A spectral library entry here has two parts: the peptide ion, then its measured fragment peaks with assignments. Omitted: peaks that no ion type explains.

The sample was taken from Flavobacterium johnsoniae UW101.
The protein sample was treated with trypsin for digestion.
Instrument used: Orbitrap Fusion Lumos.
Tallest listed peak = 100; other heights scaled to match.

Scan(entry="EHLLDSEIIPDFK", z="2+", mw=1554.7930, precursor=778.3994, peak_list=[(147.112,16,"y1"),(213.086,31,"internal-PD"),(239.113,7,"a2"),(249.097,79,"b2-H2O"),(267.108,88,"b2"),(276.169,8,"y2-H2O"),(294.180,67,"y2"),(330.165,7,"internal-SEI"),(332.108,10,"internal-DSE"),(342.200,6,"internal-LLD"),(360.154,15,"internal-PDF"),(362.181,29,"b3-H2O"),(380.191,60,"b3"),(409.207,12,"y3"),(445.191,18,"internal-LDSE"),(475.266,6,"b4-H2O"),(488.247,5,"y4-H2O"),(493.274,6,"b4"),(506.259,100,"y4"),(590.291,12,"b5-H2O"),(608.303,7,"b5"),(619.342,13,"y5"),(695.334,6,"b6"),(806.364,16,"b7-H2O"),(824.374,22,"b7"),(919.446,8,"b8-H2O"),(937.456,13,"b8"),(1063.523,9,"y9"),(1176.603,7,"y10"),(1289.687,7,"y11")])
How sure: 99%

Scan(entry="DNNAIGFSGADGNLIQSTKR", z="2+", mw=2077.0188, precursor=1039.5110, peak_list=[(175.118,20,"y1"),(186.086,6,"internal-NA"),(212.065,7,"b2-H2O"),(229.092,8,"internal-NN"),(230.076,61,"b2"),(292.128,6,"internal-GFS"),(300.129,7,"internal-NNA"),(316.124,7,"a3"),(326.108,7,"b3-H2O"),(327.092,21,"b3-NH3"),(344.118,63,"b3"),(387.161,13,"a4"),(397.145,10,"b4-H2O"),(398.129,15,"b4-NH3"),(405.211,8,"internal-IGFS"),(415.155,83,"b4"),(491.291,18,"y4"),(602.324,6,"y5-NH3"),(619.349,27,"y5"),(732.432,19,"y6"),(845.516,11,"y7"),(999.555,10,"y9-NH3"),(1016.578,93,"y9"),(1131.603,25,"y10"),(1202.639,14,"y11"),(1259.661,48,"y12"),(1329.672,9,"y13-NH3"),(1346.692,71,"y13"),(1493.760,23,"y14"),(1532.769,9,"y15-H2O"),(1533.760,15,"y15-NH3"),(1550.780,100,"y15"),(1663.862,20,"y16")])
How sure: 99%